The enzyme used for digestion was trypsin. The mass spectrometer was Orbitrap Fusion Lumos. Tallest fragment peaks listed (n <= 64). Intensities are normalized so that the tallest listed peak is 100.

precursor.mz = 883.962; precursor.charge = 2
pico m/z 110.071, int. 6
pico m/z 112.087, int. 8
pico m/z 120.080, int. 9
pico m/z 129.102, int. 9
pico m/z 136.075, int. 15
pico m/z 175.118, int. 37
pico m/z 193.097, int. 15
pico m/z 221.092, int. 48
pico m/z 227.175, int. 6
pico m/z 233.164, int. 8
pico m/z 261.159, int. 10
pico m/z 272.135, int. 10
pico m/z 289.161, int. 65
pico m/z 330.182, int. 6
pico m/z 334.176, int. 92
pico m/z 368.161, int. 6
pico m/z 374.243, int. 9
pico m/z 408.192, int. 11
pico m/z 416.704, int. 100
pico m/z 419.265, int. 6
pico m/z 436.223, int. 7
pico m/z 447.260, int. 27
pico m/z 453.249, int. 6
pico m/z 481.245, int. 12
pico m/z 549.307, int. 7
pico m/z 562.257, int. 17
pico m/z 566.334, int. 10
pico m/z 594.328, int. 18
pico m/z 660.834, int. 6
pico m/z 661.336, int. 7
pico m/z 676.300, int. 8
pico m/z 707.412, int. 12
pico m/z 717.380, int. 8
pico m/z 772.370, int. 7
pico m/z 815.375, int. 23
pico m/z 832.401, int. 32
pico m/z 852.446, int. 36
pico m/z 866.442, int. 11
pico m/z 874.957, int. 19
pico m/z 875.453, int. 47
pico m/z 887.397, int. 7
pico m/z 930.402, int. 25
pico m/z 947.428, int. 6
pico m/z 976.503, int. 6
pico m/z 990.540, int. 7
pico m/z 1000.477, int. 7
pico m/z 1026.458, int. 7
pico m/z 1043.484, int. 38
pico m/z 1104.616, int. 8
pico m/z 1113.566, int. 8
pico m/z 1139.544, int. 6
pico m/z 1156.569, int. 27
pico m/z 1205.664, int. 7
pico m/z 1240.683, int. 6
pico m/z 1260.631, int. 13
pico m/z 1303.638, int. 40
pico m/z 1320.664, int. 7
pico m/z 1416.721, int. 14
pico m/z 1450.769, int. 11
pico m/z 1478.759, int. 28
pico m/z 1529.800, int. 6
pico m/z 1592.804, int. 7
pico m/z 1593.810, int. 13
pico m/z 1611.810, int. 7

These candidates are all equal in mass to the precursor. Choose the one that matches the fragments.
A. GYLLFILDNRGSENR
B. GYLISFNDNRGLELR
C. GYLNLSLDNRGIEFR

A: GYLLFILDNRGSENR.

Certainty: almost certain, 99%
Explained peaks:
  175.12 y1
  289.16 y2
  562.26 y5
  832.40 y7
  416.70 y7++
  947.43 y8
  1320.66 y11
  660.83 y11++
  717.38 y12++
  221.09 b2
  334.18 b3
  447.26 b4
  594.33 b5
  707.41 b6
  1205.66 b10
  1478.76 b13
  1592.80 b14
  272.14 y2-NH3
  815.38 y7-NH3
  408.19 y7-NH3++
  930.40 y8-NH3
  1043.48 y9-NH3
  1156.57 y10-NH3
  1303.64 y11-NH3
  1416.72 y12-NH3
  1529.80 y13-NH3
  193.10 a2
  419.27 a4
  566.33 a5
  1450.77 a13
  874.96 precursor-H2O++
  875.45 precursor-NH3++
  227.18 internal-LL
  233.16 internal-LF-CO
  261.16 internal-LF
  374.24 internal-LLF
  112.09 Imm-R-NH3
  120.08 Imm-F
  136.08 Imm-Y
  661.34 y11++ isotope
  1593.81 b14 isotope